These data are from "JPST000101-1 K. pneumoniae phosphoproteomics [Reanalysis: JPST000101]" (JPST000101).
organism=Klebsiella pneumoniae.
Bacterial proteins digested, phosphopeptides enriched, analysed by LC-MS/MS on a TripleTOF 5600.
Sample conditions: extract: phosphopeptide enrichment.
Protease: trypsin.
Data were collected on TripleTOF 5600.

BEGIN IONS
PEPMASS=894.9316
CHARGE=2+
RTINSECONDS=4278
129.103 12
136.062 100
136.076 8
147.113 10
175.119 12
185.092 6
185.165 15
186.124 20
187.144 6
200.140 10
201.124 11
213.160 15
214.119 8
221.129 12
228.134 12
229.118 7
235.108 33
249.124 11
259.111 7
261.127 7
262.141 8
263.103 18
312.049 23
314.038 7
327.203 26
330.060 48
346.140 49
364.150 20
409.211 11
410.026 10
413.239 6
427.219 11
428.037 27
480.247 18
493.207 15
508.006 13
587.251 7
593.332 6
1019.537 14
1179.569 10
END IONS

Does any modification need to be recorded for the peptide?
Yes. To be listed: carbamidomethylation on C6.

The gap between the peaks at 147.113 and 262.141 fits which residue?
The two peaks differ by 115.028; this matches aspartate (D), residue mass 115.027.

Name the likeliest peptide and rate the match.
DFTFVC[+57.0215]PSELIAFDK
Assignment confidence: 99%

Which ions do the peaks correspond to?
| m/z | ion |
|---|---|
| 129.103 | y1-H2O |
| 147.113 | y1 |
| 235.108 | a2 |
| 262.141 | y2 |
| 263.103 | b2 |
| 346.140 | b3-H2O |
| 364.150 | b3 |
| 409.211 | y3 |
| 427.219 | int. PSEL |
| 480.247 | y4 |
| 493.207 | b4-H2O |
| 593.332 | y5 |
| 1019.537 | y9 |
| 1179.569 | y10 |

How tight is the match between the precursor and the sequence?
The calculated value is m/z 894.9293, and the resulting error is +2.6 ppm.

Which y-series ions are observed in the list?
y1, y2, y3, y4, y5, y9 and y10.

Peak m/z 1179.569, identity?
m/z: 1179.569 | Ion: y10 | Description: the last 10 residues (CPSELIAFDK), charge 1+